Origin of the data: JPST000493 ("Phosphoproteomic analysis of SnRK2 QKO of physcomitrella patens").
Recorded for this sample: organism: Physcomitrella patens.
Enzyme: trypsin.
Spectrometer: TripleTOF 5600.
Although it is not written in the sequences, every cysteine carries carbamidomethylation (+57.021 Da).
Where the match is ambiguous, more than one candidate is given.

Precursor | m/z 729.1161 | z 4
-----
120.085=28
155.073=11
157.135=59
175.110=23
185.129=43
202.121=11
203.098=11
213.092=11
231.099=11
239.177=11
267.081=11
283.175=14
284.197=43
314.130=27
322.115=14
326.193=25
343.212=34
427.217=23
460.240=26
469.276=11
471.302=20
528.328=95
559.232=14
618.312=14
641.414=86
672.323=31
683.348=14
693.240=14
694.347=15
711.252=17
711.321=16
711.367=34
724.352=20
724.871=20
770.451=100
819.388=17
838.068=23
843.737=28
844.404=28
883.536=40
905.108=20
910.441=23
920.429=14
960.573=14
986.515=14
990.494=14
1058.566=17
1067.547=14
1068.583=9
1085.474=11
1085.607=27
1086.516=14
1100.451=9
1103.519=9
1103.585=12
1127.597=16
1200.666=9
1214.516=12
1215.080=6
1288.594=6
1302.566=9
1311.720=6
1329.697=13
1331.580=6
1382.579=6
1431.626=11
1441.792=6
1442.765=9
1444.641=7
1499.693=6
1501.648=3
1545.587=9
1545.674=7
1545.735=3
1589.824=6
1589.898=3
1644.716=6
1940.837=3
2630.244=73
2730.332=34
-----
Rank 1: ALVTTEEGQGSHDFIENW[+15.9949]LEIGKPAR
Certainty: low, 40%
Fragment annotation:
y7	770.451
y5	528.328
y6	641.414
y23	2630.244
a2	157.135
b2	185.129
b3	284.197
y8	883.536
y3	343.212
y22+++	843.737
y9	1085.607
y24+++	910.441
y4	471.302
parent-NH3++++	724.871
GKP internal	283.175
TE internal	231.099
y9-NH3	1068.583
y12	1441.792